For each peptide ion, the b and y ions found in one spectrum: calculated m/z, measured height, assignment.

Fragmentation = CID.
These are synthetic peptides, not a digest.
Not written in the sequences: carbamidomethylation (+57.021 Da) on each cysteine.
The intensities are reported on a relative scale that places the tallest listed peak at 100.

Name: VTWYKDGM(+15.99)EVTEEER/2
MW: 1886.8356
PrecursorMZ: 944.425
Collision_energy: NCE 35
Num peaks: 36
304.162 10 y2
387.203 7 b3
433.204 12 y3
446.206 2 y7²⁺
519.724 4 y8²⁺
548.235 1 y9²⁺
550.266 12 b4
562.247 11 y4
563.747 2 b9²⁺
613.282 2 b10²⁺
663.294 37 y5
669.796 24 y11²⁺
678.361 10 b5
728.327 6 b12²⁺
751.327 42 y12²⁺
762.363 19 y6
792.848 8 b13²⁺
793.388 49 b6
844.367 68 y13²⁺
850.409 13 b7
857.369 10 b14²⁺
891.405 47 y7
894.891 24 y14²⁺
997.445 8 b8
1038.441 7 y8
1095.462 67 y9
1126.487 7 b9
1210.489 100 y10
1225.556 12 b10
1338.584 44 y11
1455.646 9 b12
1501.647 21 y12
1584.689 12 b13
1687.727 1 y13
1713.731 10 b14
1788.775 1 y14

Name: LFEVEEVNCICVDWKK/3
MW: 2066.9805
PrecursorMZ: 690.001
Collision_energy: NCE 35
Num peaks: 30
231.147 1 y3²⁺
261.160 6 b2
275.208 1 y2
338.195 1 y5²⁺
390.202 5 b3
418.210 3 y6²⁺
461.287 3 y3
489.271 4 b4
554.768 7 y8²⁺
576.314 5 y4
611.789 2 y9²⁺
618.313 3 b5
661.323 55 y10²⁺
675.382 7 y5
725.844 7 y11²⁺
747.356 2 b6
790.366 22 y12²⁺
835.413 2 y6
839.900 29 y13²⁺
846.424 2 b7
904.421 100 y14²⁺
948.497 2 y7
960.467 1 b8
961.445 2 b15²⁺
977.956 13 y15²⁺
1108.528 1 y8
1120.498 1 b9
1222.571 1 y9
1233.582 3 b10
1450.682 1 y11

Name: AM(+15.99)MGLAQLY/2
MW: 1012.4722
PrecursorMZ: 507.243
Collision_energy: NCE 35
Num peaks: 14
182.081 27 y1
219.080 1 b2
295.165 18 y2
350.120 5 b3
407.142 6 b4
423.224 13 y3
494.261 100 y4
520.226 68 b5
591.263 13 b6
607.345 2 y5
664.366 8 y6
719.321 21 b7
795.407 1 y7
832.406 46 b8

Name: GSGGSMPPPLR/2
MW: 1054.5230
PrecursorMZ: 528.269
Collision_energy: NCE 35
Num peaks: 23
175.119 1 y1
202.082 1 b3
259.104 1 b4
288.203 1 y2
290.184 2 y5²⁺
346.136 2 b5
355.705 1 y6²⁺
385.256 3 y3
399.221 1 y7²⁺
427.731 2 y8²⁺
456.242 2 y9²⁺
477.176 25 b6
482.309 6 y4
499.758 1 y10²⁺
574.229 2 b7
579.361 100 y5
671.282 1 b8
710.402 9 y6
768.334 1 b9
797.434 4 y7
854.455 1 y8
881.419 2 b10
911.477 1 y9